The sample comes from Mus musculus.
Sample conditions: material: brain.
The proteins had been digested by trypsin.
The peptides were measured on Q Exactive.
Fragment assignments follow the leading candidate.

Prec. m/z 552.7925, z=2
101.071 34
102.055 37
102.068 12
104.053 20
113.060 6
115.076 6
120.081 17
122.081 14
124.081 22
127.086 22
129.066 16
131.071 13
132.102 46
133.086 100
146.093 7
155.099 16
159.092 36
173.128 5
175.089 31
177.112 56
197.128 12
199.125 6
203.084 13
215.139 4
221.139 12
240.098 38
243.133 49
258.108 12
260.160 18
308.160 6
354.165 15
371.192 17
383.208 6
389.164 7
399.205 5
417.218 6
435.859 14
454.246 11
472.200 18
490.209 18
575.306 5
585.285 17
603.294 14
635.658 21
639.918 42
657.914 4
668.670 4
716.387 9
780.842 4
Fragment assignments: 132.10 y1 +L; 260.16 y2 +Q; 203.08 b2 +MA; 389.16 b3 +W; 490.21 b4 +T; 603.29 b5 +L; 716.39 b6 +I; 243.13 y2-17; 371.19 y3-18; 472.20 b4-18; 585.29 b5-18; 175.09 a2; 101.07 Imm-Q; 102.06 Imm-E; 104.05 Imm-M; 159.09 Imm-W
Ranked matches:
  MAWTLIEQL | 0.99
Mods: none; Calculated monoisotopic mass: 1103.5685 Da; Precursor error: +1.7 ppm; Explained intensity: 42%; Cleavages seen: 7 of 8; Protein: Gamma-aminobutyric acid type B receptor subunit 1 (Gabbr1, Q9WV18); Location: 533-541; Peptide ends: one end was not made by the enzyme; Residues whose order the peaks leave open: M1-A2